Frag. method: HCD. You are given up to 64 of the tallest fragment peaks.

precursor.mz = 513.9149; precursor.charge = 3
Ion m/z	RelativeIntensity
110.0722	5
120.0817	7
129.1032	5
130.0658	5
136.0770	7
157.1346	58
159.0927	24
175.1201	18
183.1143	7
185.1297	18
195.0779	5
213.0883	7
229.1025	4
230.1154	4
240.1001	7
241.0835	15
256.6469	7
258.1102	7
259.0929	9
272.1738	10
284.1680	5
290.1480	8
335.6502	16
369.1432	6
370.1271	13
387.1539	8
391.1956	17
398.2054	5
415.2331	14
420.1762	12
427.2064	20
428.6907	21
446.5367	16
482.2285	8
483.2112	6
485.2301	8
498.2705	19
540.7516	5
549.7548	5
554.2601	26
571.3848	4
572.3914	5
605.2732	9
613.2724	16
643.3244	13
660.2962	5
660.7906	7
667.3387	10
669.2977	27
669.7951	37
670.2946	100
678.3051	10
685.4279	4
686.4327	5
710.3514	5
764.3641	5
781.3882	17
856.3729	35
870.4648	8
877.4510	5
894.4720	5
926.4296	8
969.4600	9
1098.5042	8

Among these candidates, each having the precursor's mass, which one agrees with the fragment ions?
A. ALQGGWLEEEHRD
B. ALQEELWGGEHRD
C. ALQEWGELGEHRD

Option B: ALQEELWGGEHRD.

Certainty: almost certain
Peak labels:
m/z 110.0722: imm(H)
m/z 157.1346: a2
m/z 159.0927: imm(W)
m/z 185.1297: b2
m/z 230.1154: internal-QE-CO
m/z 240.1001: internal-QE-H2O
m/z 241.0835: internal-EE-H2O
m/z 258.1102: internal-QE
m/z 259.0929: internal-EE
m/z 290.1480: y2
m/z 335.6502: y6++
m/z 369.1432: internal-QEE-H2O
m/z 387.1539: internal-QEE
m/z 420.1762: y7-NH3++
m/z 427.2064: y3
m/z 428.6907: y7++
m/z 485.2301: y8++
m/z 540.7516: y9-H2O++
m/z 549.7548: y9++
m/z 605.2732: y10-H2O++
m/z 613.2724: y5
m/z 667.3387: b6-NH3
m/z 669.2977: y11-H2O++
m/z 669.7951: y11-NH3++
m/z 670.2946: y6
m/z 678.3051: y11++
m/z 856.3729: y7
m/z 969.4600: y8
m/z 1098.5042: y9